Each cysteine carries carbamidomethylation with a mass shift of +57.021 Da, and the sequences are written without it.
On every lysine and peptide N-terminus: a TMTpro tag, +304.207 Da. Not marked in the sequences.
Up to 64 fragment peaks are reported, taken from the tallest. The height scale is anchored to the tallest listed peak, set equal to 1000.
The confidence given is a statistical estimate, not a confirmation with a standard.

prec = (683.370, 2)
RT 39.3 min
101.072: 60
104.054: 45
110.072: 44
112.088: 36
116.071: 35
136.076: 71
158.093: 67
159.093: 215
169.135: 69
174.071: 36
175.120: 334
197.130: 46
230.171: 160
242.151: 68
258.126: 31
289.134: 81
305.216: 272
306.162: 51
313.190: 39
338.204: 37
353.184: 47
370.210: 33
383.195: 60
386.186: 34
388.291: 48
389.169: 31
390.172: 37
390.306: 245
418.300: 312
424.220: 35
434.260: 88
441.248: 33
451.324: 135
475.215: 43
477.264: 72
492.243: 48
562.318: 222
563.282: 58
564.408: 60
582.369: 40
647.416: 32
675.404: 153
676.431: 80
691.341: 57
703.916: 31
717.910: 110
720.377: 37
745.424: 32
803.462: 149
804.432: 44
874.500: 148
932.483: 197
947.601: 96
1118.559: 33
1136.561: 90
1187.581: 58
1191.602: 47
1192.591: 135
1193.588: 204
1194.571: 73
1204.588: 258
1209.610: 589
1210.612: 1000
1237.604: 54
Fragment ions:
y1	175.120
y2	306.162
y3	492.243
y4	563.282
y5	691.341
y6	804.432
y7	932.483
b1	434.260
b2	562.318
b3	675.404
b4	803.462
b5	874.500
y1-17	158.093
y2-17	289.134
y3-17	475.215
a3	647.416
internal IQA	313.190
internal QIQ	370.210
internal QAW	386.186
internal AWM	389.169
internal QIQA	441.248
Imm-Q	101.072
Imm-M	104.054
Imm-R-17	112.088
Imm-W	159.093
intact tag	305.216
Putative peptide: EQIQAWMR - 0.99
Chemical formula: C54[13C]7H97N15[15N]2O16S | Intensity explained: 36% | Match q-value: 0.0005 | Measured neutral mass: 1364.725 Da | Stretches of unproven order: none

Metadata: Source species: Mus musculus. Sample conditions: material: medial prefrontal cortex. Digestion of the proteins employed trypsin. For these measurements the instrument was Orbitrap Fusion Lumos.